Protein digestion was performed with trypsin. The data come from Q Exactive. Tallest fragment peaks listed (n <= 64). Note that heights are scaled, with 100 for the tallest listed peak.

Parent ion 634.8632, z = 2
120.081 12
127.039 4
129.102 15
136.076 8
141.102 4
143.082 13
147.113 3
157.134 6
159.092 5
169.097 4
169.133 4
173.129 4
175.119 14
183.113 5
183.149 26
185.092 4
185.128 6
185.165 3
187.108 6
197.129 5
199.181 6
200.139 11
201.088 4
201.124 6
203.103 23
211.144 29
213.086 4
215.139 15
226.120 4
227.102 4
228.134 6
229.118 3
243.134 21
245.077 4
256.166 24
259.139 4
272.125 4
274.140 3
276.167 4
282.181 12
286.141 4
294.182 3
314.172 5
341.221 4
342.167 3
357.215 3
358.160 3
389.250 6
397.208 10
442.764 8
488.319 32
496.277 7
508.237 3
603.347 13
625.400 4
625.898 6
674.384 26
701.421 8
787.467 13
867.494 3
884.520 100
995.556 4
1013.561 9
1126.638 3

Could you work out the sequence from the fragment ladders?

Taking the precursor at m/z 634.8632 with its charge of 2+, we get a neutral mass of 1267.712 Da.

The y series goes from the C-terminus, and its starting value is water plus a proton (19.018):
y1 175.119: +156.101 = R
y2 276.167: +101.048 = T
y3 389.250: +113.083 = L/I
y4 488.319: +99.069 = V
y5 603.347: +115.028 = D
y6 674.384: +71.037 = A
y7 787.467: +113.083 = L/I
y8 884.520: +97.053 = P
y9 1013.561: +129.041 = E
y10 1126.638: +113.077 = L/I
From the final y ion to the full peptide (MH+): 142.08 = possibly A + A

Stepping through the b ions from the N-terminus, beginning from a proton (1.007):
b2 143.082: +142.075 = possibly A + A
b3 256.166: +113.084 = L/I

What the steps support is {142.075}LEPLADVLTR; they leave the rest open. L is written for L/I.

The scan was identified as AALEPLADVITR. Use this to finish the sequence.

Gap 142.075 -> AA (142.074)
The peptide's calculated mass is 1267.714 Da.

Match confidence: 0.99
Assignments: 143.082 [b2] | 157.134 [int(AL-28)] | 175.119 [y1] | 183.149 [int(PL-28)] | 185.128 [int(AL)] | 197.129 [int(IT-18)] | 211.144 [int(PL)] | 215.139 [int(IT)] | 227.102 [int(EP)] | 243.134 [int(LE)] | 256.166 [b3] | 259.139 [y2-17] | 276.167 [y2] | 282.181 [int(PLA)] | 286.141 [int(ADV)] | 314.172 [int(ALE)] | 389.250 [y3] | 397.208 [int(PLAD)] | 442.764 [y8^2] | 488.319 [y4] | 496.277 [int(PLADV)] | 603.347 [y5] | 674.384 [y6] | 787.467 [y7] | 867.494 [y8-17] | 884.520 [y8] | 995.556 [y9-18] | 1013.561 [y9] | 1126.638 [y10]